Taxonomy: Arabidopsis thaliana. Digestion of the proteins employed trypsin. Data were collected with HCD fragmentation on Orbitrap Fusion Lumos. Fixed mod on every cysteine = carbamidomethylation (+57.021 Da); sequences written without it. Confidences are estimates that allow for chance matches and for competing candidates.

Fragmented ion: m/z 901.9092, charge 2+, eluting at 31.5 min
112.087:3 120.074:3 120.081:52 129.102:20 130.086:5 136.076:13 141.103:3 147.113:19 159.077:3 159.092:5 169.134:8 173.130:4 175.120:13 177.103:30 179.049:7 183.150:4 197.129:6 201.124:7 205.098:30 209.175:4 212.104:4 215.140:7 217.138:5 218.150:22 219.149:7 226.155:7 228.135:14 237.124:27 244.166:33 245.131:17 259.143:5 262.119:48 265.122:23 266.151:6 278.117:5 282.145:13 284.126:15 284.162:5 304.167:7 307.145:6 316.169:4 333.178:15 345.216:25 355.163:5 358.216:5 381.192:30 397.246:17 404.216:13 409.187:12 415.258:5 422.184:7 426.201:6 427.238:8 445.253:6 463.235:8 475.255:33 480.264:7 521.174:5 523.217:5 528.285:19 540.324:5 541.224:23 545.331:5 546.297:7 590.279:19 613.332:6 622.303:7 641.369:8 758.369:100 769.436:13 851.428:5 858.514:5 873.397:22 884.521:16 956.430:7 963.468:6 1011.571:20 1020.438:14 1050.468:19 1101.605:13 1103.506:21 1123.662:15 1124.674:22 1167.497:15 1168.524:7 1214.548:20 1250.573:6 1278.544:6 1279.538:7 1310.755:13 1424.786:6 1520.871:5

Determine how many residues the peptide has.
17 residues.

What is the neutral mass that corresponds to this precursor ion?
Multiplying (m/z − 1.00728) by 2 gives a neutral mass of 1801.804 Da.

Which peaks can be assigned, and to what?
120.081	imm. F
129.102	y1-H2O
130.086	y1-NH3
147.113	y1
177.103	a2
201.124	y2-NH3
205.098	b2
218.150	y2
262.119	b3
284.126	DPA internal
304.167	GFV internal
333.178	y3
355.163	PADA internal
381.192	a4
404.216	y4
409.187	b4
426.201	PADAA internal
475.255	y5
541.224	PADAAD internal
590.279	y6
758.369	y8
873.397	y9
956.430	y10-CH4SO
1020.438	y10
1103.506	y11-CH4SO
1167.497	y11
1278.544	y12-NH3
1279.538	y12-NH3+i

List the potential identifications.
GFGFVQFM[Oxidation]DPADAADAK
Assignment confidence: near certain
Other candidates: -

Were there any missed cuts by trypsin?
No.

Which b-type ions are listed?
b2, b3 and b4.

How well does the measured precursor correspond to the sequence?
m/z calculated: 901.9063. Resulting error: +3.2 ppm.